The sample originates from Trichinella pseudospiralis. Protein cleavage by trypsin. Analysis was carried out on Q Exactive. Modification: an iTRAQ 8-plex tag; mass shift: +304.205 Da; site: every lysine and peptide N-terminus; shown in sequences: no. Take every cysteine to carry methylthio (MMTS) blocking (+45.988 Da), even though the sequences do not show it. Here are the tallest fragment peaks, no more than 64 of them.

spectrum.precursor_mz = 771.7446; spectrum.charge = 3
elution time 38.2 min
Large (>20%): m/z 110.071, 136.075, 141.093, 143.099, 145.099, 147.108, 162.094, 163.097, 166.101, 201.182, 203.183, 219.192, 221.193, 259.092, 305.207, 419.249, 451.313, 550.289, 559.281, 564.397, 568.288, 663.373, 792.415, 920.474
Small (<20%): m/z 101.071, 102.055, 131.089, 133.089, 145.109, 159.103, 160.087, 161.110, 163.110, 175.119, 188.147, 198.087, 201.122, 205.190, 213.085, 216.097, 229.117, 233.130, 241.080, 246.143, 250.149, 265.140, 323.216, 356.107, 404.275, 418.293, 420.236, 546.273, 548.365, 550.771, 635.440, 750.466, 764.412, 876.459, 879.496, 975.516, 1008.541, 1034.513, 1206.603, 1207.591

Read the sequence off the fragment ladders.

The precursor ion at m/z 771.7446 carries charge 3+, so its neutral mass is 2312.212 Da.

y ladder as read from the C-terminus, with water plus a proton (19.018) as the base:
y1 451.313: +432.295 = K(+304.21)
y2 564.397: +113.084 = L/I
y3 635.440: +71.043 = A
y4 750.466: +115.026 = D
y5 879.496: +129.030 = E
y6 1008.541: +129.045 = E
Final y -> MH+: 1304.68 = an unresolved gap

From the N-terminus, the b series, with one proton (1.007) as its origin:
b1 419.249: +418.242 = N with the terminal +304.21
b2 550.289: +131.040 = M
b3 663.373: +113.084 = L/I
b4 792.415: +129.042 = E
b5 920.474: +128.059 = Q
b6 1034.513: +114.039 = N
b8 1206.603: +172.090 = possibly A + T (order not shown)

From b 1206.603, y 1008.541 and the neutral mass: 99.08 = V

These steps get as far as NMLEQN<gap 172.090>VEEDALK, leaving the gaps open. Mass does not tell L from I, so L stands for either.

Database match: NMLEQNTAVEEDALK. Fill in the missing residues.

172.090 = TA (calculated 172.085)
Calculated mass 2312.214 Da; observed 2312.212 Da.

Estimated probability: 99%
Fragment ions:
- imm Q, 101.071
- imm E, 102.055
- whole tag, 305.207
- b1, 419.249
- y1, 451.313
- b2, 550.289
- y2, 564.397
- y3, 635.440
- b3, 663.373
- y4, 750.466
- b4, 792.415
- y5, 879.496
- b5, 920.474
- y6, 1008.541
- b6, 1034.513
- b8, 1206.603